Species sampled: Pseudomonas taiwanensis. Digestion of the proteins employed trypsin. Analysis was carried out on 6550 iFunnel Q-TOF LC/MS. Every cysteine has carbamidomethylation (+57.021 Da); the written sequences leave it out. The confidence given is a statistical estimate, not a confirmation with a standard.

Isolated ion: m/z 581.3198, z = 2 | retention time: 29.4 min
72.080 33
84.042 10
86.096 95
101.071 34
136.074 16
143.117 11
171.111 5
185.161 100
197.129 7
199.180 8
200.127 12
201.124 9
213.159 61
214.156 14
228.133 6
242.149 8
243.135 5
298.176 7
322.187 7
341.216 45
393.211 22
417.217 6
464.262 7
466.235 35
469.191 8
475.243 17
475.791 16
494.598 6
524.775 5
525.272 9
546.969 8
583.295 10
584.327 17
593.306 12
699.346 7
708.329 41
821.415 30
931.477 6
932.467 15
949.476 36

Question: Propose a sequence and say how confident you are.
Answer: IVQIDEAAFR
Chance of being right: 90%
Could also be: none

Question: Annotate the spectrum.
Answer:
m/z 72.080: imm(V)
m/z 86.096: imm(L/I)
m/z 101.071: imm(Q)
m/z 185.161: a2
m/z 213.159: b2
m/z 214.156: internal-QI-CO
m/z 228.133: internal-VQ
m/z 242.149: internal-QI
m/z 322.187: y2
m/z 341.216: b3
m/z 464.262: y4
m/z 466.235: y8-H2O++
m/z 475.243: y8++
m/z 524.775: y9++
m/z 593.306: y5
m/z 708.329: y6
m/z 821.415: y7
m/z 931.477: y8-H2O
m/z 949.476: y8

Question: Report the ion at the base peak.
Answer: m/z 185.161: a2, the first 2 residues (IV), charge 1+, minus CO.